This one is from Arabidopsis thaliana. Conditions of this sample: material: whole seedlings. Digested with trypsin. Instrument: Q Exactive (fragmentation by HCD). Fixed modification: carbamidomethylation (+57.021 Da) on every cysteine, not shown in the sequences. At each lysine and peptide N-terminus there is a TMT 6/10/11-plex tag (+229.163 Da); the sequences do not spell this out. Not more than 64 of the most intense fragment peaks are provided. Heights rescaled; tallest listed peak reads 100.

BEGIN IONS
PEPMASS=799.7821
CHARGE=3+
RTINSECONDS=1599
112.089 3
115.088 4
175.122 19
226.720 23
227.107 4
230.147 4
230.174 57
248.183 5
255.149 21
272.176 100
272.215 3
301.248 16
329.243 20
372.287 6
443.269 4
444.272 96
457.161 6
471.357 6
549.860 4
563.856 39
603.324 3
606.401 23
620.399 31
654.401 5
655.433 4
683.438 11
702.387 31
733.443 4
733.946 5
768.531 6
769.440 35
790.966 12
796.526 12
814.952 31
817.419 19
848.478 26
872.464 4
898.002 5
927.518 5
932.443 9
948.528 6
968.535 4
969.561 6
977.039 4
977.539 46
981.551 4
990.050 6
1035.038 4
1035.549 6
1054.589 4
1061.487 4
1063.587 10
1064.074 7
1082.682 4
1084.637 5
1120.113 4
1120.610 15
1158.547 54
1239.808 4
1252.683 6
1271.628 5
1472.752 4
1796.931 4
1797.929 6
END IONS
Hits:
* VDPIDKIPEDDVTTEPR (0.99)
Modifications: only the fixed ones | Theoretical neutral mass: 2396.2841 Da | Mass error: +16.8 ppm | Explained intensity: 83% | Bond coverage: 14 of 16 | Observed mass: 2396.324 Da
Labelled peaks:
175.122 → y1
272.176 → y2
603.324 → y5
702.387 → y6
817.419 → y7
932.443 → y8
1061.487 → y9
1158.547 → y10
1271.628 → y11
814.952 → y12^2+
872.464 → y13^2+
977.539 → y15^2+
1035.038 → y16^2+
329.243 → b1
444.272 → b2
769.440 → b5
563.856 → b6^2+
1239.808 → b7
620.399 → b7^2+
733.443 → b9^2+
790.966 → b10^2+
848.478 → b11^2+
898.002 → b12^2+
948.528 → b13^2+
1063.587 → b15^2+
255.149 → y2-17
968.535 → y15-18^2+
990.050 → b14-18^2+
1054.589 → b15-18^2+
301.248 → a1
227.107 → internal PE
457.161 → internal PEDD
471.357 → internal KI
683.438 → internal PIDK
796.526 → internal PIDKI
112.089 → imm(R-17)
230.174 → whole tag
733.946 → b9^2+ iso1
1035.549 → y16^2+ iso1
1064.074 → b15^2+ iso1